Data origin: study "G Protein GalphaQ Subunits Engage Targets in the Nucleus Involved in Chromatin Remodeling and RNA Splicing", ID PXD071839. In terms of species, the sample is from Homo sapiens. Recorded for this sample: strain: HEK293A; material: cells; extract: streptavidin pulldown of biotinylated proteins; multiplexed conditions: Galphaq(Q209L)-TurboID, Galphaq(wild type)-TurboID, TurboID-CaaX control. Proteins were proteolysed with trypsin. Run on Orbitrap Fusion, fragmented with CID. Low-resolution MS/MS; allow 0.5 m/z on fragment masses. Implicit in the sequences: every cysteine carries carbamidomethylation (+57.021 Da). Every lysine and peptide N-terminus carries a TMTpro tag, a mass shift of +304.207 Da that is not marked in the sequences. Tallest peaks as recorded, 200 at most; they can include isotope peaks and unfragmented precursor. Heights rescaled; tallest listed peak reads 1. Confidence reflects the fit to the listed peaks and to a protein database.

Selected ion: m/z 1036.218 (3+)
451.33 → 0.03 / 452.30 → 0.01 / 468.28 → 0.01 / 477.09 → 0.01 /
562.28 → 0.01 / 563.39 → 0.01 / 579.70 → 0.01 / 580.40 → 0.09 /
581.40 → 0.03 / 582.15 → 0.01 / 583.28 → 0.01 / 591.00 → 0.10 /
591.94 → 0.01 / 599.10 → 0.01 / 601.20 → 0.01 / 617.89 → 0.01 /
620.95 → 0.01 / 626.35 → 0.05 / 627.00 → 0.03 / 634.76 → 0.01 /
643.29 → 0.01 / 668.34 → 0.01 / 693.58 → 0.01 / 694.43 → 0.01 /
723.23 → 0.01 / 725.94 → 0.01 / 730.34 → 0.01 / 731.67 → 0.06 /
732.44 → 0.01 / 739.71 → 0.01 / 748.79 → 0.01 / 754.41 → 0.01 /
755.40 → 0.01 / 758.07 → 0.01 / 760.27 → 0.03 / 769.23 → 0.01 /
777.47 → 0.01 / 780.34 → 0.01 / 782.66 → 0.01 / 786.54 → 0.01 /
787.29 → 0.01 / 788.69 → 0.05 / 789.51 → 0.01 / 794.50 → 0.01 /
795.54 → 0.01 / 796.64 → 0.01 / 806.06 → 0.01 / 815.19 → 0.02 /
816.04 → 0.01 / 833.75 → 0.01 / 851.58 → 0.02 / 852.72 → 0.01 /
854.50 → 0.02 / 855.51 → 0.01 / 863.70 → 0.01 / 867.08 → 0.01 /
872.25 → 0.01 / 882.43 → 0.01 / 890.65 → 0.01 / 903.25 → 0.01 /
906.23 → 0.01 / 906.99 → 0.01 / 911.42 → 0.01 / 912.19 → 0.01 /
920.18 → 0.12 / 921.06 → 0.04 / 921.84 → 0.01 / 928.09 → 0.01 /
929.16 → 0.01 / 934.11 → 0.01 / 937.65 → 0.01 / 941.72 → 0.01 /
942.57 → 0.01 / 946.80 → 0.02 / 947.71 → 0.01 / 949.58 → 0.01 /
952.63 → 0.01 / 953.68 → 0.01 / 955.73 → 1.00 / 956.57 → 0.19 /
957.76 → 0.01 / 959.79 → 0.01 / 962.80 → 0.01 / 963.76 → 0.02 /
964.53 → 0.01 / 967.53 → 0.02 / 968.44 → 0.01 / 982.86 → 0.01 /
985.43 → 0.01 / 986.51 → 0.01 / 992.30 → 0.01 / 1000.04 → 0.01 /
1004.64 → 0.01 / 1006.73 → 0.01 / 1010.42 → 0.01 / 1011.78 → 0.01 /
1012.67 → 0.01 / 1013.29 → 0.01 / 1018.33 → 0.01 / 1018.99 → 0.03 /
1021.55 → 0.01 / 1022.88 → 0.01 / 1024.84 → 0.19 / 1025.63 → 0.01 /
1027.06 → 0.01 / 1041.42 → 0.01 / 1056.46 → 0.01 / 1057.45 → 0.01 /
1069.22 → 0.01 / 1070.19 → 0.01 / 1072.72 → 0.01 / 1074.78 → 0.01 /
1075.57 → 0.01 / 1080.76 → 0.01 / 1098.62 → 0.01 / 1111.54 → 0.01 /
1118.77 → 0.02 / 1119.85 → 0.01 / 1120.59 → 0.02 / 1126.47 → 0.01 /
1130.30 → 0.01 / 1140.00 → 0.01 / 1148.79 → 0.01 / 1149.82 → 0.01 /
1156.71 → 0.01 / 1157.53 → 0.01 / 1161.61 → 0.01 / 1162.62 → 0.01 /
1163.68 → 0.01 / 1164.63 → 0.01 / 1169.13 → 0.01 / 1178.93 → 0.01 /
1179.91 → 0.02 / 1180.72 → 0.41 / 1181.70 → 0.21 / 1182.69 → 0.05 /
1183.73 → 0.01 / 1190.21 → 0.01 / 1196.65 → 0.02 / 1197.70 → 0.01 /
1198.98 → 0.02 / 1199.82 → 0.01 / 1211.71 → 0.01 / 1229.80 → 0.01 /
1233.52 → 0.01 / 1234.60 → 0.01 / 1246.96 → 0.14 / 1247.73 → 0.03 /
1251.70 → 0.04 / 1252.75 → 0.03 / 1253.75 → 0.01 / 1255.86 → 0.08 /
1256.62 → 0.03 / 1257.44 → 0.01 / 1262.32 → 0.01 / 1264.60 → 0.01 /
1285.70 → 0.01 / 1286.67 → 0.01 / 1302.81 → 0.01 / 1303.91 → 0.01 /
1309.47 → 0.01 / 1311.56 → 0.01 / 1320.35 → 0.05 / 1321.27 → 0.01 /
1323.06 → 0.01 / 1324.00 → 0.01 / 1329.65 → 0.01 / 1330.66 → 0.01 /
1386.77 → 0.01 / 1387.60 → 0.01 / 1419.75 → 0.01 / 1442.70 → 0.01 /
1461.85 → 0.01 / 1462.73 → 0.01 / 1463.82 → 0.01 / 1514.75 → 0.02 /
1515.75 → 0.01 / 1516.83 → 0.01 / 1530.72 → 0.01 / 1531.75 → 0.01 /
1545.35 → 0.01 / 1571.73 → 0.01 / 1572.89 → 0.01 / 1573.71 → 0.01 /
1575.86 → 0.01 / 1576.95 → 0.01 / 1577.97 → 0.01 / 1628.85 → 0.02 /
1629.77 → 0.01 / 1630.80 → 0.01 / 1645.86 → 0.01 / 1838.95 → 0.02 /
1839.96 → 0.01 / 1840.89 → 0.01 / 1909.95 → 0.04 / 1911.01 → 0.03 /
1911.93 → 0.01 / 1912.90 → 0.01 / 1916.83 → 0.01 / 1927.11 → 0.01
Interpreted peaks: 451.33 -> y(1) +K | 580.40 -> y(2) +E | 854.50 -> b(5) | 1628.85 -> b(13) | 815.19 -> b(13)++ | 920.18 -> b(15)++ +PL | 1909.95 -> b(16) +A | 955.73 -> b(16)++ | 452.30 -> y(1) iso1 | 855.51 -> b(5) iso1 | 1629.77 -> b(13) iso1 | 1911.01 -> b(16) iso1
Interpretation: YLSSVSSQETQGGPLAPM(ox)TGTIEK isolated at M+1
Confidence in the match: 80%
Runners-up: YLSSVSSQETQ(deam)GGP(ox)LAPMTGTIEK (5%)
Measured neutral mass: 3105.632 Da (M+1 peak)